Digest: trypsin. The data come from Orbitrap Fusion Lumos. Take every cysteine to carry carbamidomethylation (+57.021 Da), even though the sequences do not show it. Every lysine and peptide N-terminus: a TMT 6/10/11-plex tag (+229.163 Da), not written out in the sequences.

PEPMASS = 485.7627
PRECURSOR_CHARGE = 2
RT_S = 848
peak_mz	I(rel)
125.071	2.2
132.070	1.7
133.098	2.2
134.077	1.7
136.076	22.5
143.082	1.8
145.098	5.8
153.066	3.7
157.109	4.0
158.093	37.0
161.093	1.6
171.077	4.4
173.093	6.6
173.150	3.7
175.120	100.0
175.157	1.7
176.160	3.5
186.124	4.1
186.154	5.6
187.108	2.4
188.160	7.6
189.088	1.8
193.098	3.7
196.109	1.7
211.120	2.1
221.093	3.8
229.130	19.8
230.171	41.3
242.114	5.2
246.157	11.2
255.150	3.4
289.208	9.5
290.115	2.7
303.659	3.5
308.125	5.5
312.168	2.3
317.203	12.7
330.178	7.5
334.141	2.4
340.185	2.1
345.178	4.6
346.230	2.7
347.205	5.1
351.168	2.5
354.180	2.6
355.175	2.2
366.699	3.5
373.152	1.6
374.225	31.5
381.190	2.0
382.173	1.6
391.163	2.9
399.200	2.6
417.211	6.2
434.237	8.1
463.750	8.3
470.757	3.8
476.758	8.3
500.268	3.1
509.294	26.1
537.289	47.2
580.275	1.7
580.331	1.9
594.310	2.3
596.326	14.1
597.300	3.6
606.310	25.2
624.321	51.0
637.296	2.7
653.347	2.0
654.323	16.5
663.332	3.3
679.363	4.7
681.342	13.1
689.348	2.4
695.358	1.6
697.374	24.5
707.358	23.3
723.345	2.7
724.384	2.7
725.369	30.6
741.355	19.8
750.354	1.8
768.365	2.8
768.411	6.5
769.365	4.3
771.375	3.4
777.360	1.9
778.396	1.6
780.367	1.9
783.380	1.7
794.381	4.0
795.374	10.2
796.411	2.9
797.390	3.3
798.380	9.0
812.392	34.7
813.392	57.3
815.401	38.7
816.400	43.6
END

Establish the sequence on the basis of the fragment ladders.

With m/z 485.7627 and charge 2+, the precursor has a neutral mass of 969.511 Da.

The y-ion series, read from the C-terminus, with a start of 19.018 (water plus a proton):
y1 175.120: +156.102 = R
y2 246.157: +71.037 = A
y3 347.205: +101.048 = T
y4 434.237: +87.032 = S
y5 597.300: +163.063 = Y
y6 654.323: +57.023 = G
Between the last y ion and the whole peptide (MH+): 316.20 = S with the terminal +229.16

The b ladder begins at 1.007 (a proton) and is read from the N-terminus:
b1 317.203: +316.196 = S with the terminal +229.16
b2 374.225: +57.022 = G
b3 537.289: +163.064 = Y
b4 624.321: +87.032 = S
b5 725.369: +101.048 = T
b6 796.411: +71.042 = A
From the end of the b ladder to the whole peptide (MH+, less water): 156.10 = R

Assigned peptide SGYSTAR, theoretical mass 969.508 Da.

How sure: 0.99
Annotation:
ion	m/z
y_1	175.120
y_2	246.157
y_3	347.205
y_4	434.237
y_5	597.300
y_6	654.323
b_1	317.203
b_2	374.225
b_3	537.289
b_4	624.321
b_5	725.369
b_6	796.411
y_1-H2O	157.109
y_1-NH3	158.093
y_2-NH3	229.130
y_3-NH3	330.178
y_4-NH3	417.211
y_5-NH3	580.275
y_6-NH3	637.296
b_4-H2O	606.310
b_5-H2O	707.358
b_6-H2O	778.396
a_1	289.208
a_2	346.230
a_3	509.294
a_4	596.326
a_5	697.374
a_6	768.411
precursor-H2O++	476.758
internal-TA-CO	145.098
internal-ST-CO	161.093
internal-ST-H2O	171.077
internal-TA	173.093
internal-ST	189.088
internal-GY-CO	193.098
internal-GY	221.093
internal-GYS-H2O	290.115
internal-GYS	308.125
Y immonium	136.076
whole tag	230.171